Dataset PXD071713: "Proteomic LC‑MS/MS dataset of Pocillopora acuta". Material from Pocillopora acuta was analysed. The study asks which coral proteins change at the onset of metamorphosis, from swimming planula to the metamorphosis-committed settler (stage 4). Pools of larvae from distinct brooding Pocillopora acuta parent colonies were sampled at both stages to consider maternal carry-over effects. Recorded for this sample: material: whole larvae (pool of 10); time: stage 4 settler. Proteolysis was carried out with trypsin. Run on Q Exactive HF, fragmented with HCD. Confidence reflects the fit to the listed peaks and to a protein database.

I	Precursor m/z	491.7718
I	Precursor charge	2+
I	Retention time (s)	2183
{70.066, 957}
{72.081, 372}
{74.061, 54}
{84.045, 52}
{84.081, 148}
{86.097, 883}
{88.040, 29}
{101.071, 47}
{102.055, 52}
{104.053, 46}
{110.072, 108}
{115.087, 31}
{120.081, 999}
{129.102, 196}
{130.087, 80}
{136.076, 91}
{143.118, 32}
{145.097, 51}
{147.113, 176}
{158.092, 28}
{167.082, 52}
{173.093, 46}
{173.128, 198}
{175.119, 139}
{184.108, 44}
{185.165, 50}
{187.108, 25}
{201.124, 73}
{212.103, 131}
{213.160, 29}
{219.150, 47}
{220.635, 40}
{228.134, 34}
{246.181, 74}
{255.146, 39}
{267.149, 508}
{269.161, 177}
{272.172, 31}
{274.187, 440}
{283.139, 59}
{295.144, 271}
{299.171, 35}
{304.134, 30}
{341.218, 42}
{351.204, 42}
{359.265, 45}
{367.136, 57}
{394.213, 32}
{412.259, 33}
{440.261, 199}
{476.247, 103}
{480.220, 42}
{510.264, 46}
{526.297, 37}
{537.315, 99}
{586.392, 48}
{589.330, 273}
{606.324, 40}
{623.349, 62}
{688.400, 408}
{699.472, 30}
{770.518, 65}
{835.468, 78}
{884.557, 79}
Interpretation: FFVLSDVR
Certainty: 99%
Bonds covered: 6 of 7
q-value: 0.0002
Order not shown by the fragments: S5-D6
Peak identities: 175.12 y1; 274.19 y2; 476.25 y4; 589.33 y5; 688.40 y6; 835.47 y7; 295.14 b2; 394.21 b3; 158.09 y1-NH3; 267.15 a2; 173.13 int(LS-CO); 185.17 int(VL-CO); 201.12 int(LS); 213.16 int(VL); 72.08 imm. V; 86.10 imm. L/I; 88.04 imm. D; 120.08 imm. F